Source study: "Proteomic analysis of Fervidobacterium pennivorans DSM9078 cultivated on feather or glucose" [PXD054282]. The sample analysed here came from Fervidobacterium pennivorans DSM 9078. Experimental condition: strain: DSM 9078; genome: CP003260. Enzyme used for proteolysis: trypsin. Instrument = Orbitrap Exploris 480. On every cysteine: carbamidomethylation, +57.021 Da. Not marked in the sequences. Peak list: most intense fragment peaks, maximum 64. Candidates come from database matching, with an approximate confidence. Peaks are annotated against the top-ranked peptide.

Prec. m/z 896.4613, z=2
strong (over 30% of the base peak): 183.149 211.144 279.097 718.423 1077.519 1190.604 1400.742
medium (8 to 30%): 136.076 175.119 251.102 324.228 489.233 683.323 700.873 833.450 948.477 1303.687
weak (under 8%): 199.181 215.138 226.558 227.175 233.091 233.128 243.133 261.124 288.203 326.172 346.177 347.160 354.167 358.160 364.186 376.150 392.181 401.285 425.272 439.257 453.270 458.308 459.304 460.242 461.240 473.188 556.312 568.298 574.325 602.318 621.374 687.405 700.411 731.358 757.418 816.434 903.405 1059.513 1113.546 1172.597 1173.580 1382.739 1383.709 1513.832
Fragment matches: y1 +R 175.119, y2 +L 288.203, y3 +L 401.285, y4 +G 458.308, y5 +Y 621.374, y6 +P 718.423, y7 +D 833.450, y8 +D 948.477, y9 +E 1077.519, y10 +L 1190.604, y11 +I 1303.687, y12 +P 1400.742, y12(2+) 700.873, y13 +I 1513.832, y13(2+) 757.418, b2 +YD 279.097, b3 +I 392.181, b4 +P 489.233, b5 +I 602.318, y9-H2O 1059.513, y10-H2O 1172.597, y10-NH3 1173.580, y12-H2O 1382.739, y12-NH3 1383.709, a2 251.102, a3 364.186, a4 461.240, a5 574.325, int IP-CO 183.149, int IL-CO 199.181, int IP 211.144, int LE-CO 215.138, int IL 227.175, int PY-CO 233.128, int LE 243.133, int PY 261.124, int IPI 324.228, int DIP 326.172, int LED 358.160, int DPY 376.150, int DIPI 439.257, int PILE 453.270, int LEDD 473.188, int PILED 568.298, int PILEDD 683.323, imm. Y 136.076
Peptide: YDIPILEDDPYGLLR [0.99]
Mods: none; Molecular formula: C83H126N18O26; Theoretical neutral mass: 1790.9091 Da; Error: -0.6 ppm; Matched intensity: 96%; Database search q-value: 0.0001; Stretches of unproven order: Y1-D2